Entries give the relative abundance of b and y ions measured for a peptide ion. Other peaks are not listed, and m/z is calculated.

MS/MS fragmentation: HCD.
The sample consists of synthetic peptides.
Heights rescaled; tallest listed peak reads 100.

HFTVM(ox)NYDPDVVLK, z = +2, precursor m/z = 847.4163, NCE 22
147.113 [16] y1 / 260.197 [22] y2 / 285.135 [72] b2 / 359.265 [14] y3 / 386.182 [15] b3 /
458.334 [17] y4 / 485.251 [9] b4 / 618.753 [6] b10^2 / 632.286 [9] b5 / 668.287 [20] b11^2 /
670.413 [100] y6 / 717.822 [21] b12^2 / 746.329 [5] b6 / 774.364 [7] b13^2 / 778.887 [33] y13^2 /
785.440 [8] y7 / 909.392 [9] b7 / 948.504 [7] y8 / 1024.419 [97] b8 / 1062.547 [11] y9 /
1209.582 [15] y10 / 1236.499 [21] b10 / 1308.650 [9] y11 / 1335.567 [23] b11 / 1409.698 [62] y12 /
1434.636 [25] b12 / 1547.720 [15] b13 / 1556.766 [6] y13

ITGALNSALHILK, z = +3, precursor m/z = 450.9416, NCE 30
147.113 [93] y1 / 187.144 [77] y3^2 / 215.139 [53] b2 / 260.197 [33] y2 / 343.198 [13] b4 /
373.281 [20] y3 / 391.250 [3] y7^2 / 448.272 [17] y8^2 / 504.814 [13] y9^2 / 510.340 [33] y4 /
568.843 [17] y11^2 / 619.367 [27] y12^2 / 623.424 [20] y5 / 694.461 [33] y6 / 781.493 [67] y7 /
895.536 [100] y8 / 1008.620 [23] y9

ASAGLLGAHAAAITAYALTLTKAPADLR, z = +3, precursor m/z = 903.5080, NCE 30
159.076 [2] b2 / 175.119 [12] y1 / 287.135 [10] b4 / 288.203 [100] y2 / 400.219 [10] b5 /
436.253 [4] y8^2 / 492.795 [3] y9^2 / 496.270 [2] b12^2 / 513.303 [5] b6 / 543.319 [7] y10^2 /
552.812 [4] b13^2 / 570.325 [2] b7 / 571.320 [28] y5 / 599.861 [4] y11^2 / 603.336 [7] b14^2 /
635.380 [4] y12^2 / 638.854 [6] b15^2 / 641.362 [3] b8 / 642.357 [35] y6 / 716.912 [2] y13^2 /
720.386 [11] b16^2 / 755.904 [9] b17^2 / 770.452 [25] y7 / 778.421 [8] b9 / 802.954 [2] y15^2 /
812.446 [2] b18^2 / 849.458 [6] b10 / 862.970 [5] b19^2 / 871.500 [32] y8 / 920.495 [9] b11 /
930.533 [5] y18^2 / 966.052 [6] y19^2 / 970.036 [3] b21^2 / 984.584 [15] y9 / 991.532 [12] b12 /
1034.581 [13] y20^2 / 1069.602 [7] b23^2 / 1070.100 [12] y21^2 / 1085.631 [22] y10 / 1098.610 [12] y22^2 /
1104.616 [12] b13 / 1155.152 [4] y23^2 / 1198.715 [9] y11 / 1205.664 [4] b14 / 1211.160 [9] b26^2 /
1269.753 [5] y12 / 1276.701 [7] b15 / 1432.816 [3] y13 / 1439.764 [3] b16 / 1503.853 [2] y14 /
1510.801 [4] b17 / 1604.901 [3] y15 / 1623.885 [2] b18

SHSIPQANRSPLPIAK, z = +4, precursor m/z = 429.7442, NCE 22
147.113 [3] y1 / 214.647 [29] y4^2 / 218.150 [11] y2 / 225.098 [5] b2 / 261.637 [3] b5^2 /
312.130 [5] b3 / 325.666 [16] b6^2 / 331.234 [4] y3 / 360.184 [25] b10^3 / 361.185 [6] b7^2 /
392.535 [3] b11^3 / 425.214 [37] b4 / 428.287 [100] y4 / 430.230 [31] b12^3 / 431.254 [24] y12^3 /
498.303 [20] y9^2 / 522.267 [7] b5 / 533.822 [65] y10^2 / 539.773 [59] b10^2 / 588.299 [5] b11^2 /
597.851 [15] y11^2 / 644.841 [23] b12^2 / 646.378 [4] y12^2 / 650.326 [5] b6

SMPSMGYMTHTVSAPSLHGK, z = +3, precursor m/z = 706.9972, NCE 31
147.113 [12] y1 / 204.134 [18] y2 / 219.080 [24] b2 / 316.133 [3] b3 / 341.193 [38] y3 /
567.307 [13] y11^2 / 617.831 [5] y12^2 / 638.362 [44] y6 / 683.351 [12] y13^2 / 709.399 [16] y7 /
764.882 [5] y14^2 / 793.393 [44] y15^2 / 796.431 [61] y8 / 858.913 [54] y16^2 / 895.500 [38] y9 /
902.429 [96] y17^2 / 950.956 [100] y18^2 / 996.547 [37] y10 / 1133.606 [14] y11 / 1234.654 [13] y12 /
1365.694 [9] y13

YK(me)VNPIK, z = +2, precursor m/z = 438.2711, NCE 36
147.113 [18] y1 / 260.150 [5] b4^2 / 260.197 [2] y2 / 306.181 [7] b2 / 308.676 [5] b5^2 /
356.739 [3] y6^2 / 357.250 [7] y3 / 405.250 [6] b3 / 471.293 [2] y4 / 519.293 [100] b4 /
570.361 [3] y5 / 616.345 [13] b5 / 712.472 [2] y6 / 729.429 [3] b6

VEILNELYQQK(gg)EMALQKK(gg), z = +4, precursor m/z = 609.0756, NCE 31
229.118 [100] b2 / 261.156 [24] y1 / 315.700 [4] y4^2 / 342.202 [29] b3 / 351.219 [2] y5^2 /
389.251 [31] y2 / 416.739 [2] y6^2 / 455.286 [8] b4 / 517.309 [24] y3 / 569.329 [8] b5 /
602.329 [15] y8^2 / 630.393 [37] y4 / 666.359 [12] y9^2 / 698.372 [39] b6 / 701.430 [36] y5 /
730.388 [13] y10^2 / 801.412 [3] b12^2 / 811.456 [17] b7 / 811.920 [44] y11^2 / 832.471 [23] y6 /
868.462 [18] y12^2 / 932.983 [22] y13^2 / 961.514 [19] y7 / 974.519 [3] b8 / 990.004 [29] y14^2 /
1046.546 [14] y15^2 / 1203.651 [4] y8

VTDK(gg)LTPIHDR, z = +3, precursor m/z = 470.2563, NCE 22
175.119 [3] y1 / 201.123 [21] b2 / 214.106 [4] y3^2 / 290.146 [4] y2 / 316.150 [3] b3 /
319.174 [59] y5^2 / 336.190 [1] b5^2 / 369.698 [16] y6^2 / 386.714 [17] b6^2 / 426.240 [11] y7^2 /
427.205 [22] y3 / 435.240 [4] b7^2 / 540.289 [9] y4 / 547.309 [14] y8^2 / 558.288 [3] b4 /
560.311 [1] b9^2 / 604.823 [100] y9^2 / 617.825 [3] b10^2 / 637.342 [74] y5 / 655.347 [97] y10^2 /
671.372 [12] b5 / 738.389 [9] y6 / 772.420 [22] b6 / 851.473 [5] y7 / 982.557 [2] b8

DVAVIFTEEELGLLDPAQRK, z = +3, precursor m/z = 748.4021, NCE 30
147.113 [3] y1 / 215.103 [61] b2 / 286.140 [100] b3 / 300.185 [2] y5^2 / 303.214 [3] y2 /
385.208 [37] b4 / 431.272 [3] y3 / 498.292 [6] b5 / 499.293 [2] y9^2 / 599.362 [87] y5 /
620.356 [2] y11^2 / 645.361 [2] b6 / 684.878 [6] y12^2 / 714.389 [16] y6 / 749.399 [16] y13^2 /
799.923 [34] y14^2 / 827.473 [13] y7 / 873.457 [77] y15^2 / 929.999 [83] y16^2 / 940.557 [7] y8 /
979.533 [26] y17^2 / 997.579 [25] y9 / 1015.052 [38] y18^2 / 1110.663 [10] y10 / 1239.706 [4] y11 /
1368.748 [4] y12 / 1497.791 [3] y13 / 1745.907 [2] y15

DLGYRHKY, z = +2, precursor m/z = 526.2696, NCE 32
182.081 [13] y1 / 229.118 [32] b2 / 286.140 [8] b3 / 310.176 [21] y2 / 383.703 [4] y5^2 /
412.214 [26] y6^2 / 435.733 [84] b7^2 / 447.235 [7] y3 / 468.756 [39] y7^2 / 603.336 [10] y4 /
605.304 [22] b5 / 742.363 [26] b6 / 766.399 [11] y5 / 823.421 [100] y6 / 870.458 [5] b7

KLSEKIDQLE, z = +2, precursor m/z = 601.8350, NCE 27
148.060 [33] y1 / 242.186 [40] b2 / 261.145 [56] y2 / 329.218 [10] b3 / 389.203 [13] y3 /
407.737 [16] b7^2 / 458.261 [27] b4 / 471.766 [27] b8^2 / 504.230 [6] y4 / 528.308 [97] b9^2 /
586.356 [19] b5 / 617.314 [5] y5 / 699.440 [27] b6 / 745.409 [13] y6 / 874.452 [8] y7 /
942.525 [41] b8 / 961.484 [100] y8 / 1055.609 [11] b9 / 1074.568 [56] y9

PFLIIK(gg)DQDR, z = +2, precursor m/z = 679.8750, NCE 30
175.119 [27] y1 / 245.128 [98] b2 / 358.213 [93] b3 / 418.204 [16] y3 / 471.297 [24] b4 /
533.231 [19] y4 / 584.381 [8] b5 / 775.369 [48] y5 / 888.453 [100] y6 / 1001.537 [87] y7 /
1114.621 [82] y8 / 1261.690 [16] y9

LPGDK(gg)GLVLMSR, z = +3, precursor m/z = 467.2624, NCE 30
175.119 [10] y1 / 211.144 [4] b2 / 253.641 [6] y4^2 / 262.151 [14] y2 / 303.176 [2] y5^2 /
341.680 [3] b6^2 / 383.193 [2] b4 / 393.191 [62] y3 / 398.222 [3] b7^2 / 447.756 [1] b8^2 /
506.276 [100] y4 / 509.297 [2] y8^2 / 595.322 [2] y10^2 / 605.344 [43] y5 / 625.330 [6] b5 /
643.848 [34] y11^2 / 682.352 [21] b6 / 718.428 [3] y6 / 775.449 [7] y7 / 795.436 [23] b7 /
894.504 [11] b8 / 1189.636 [1] y10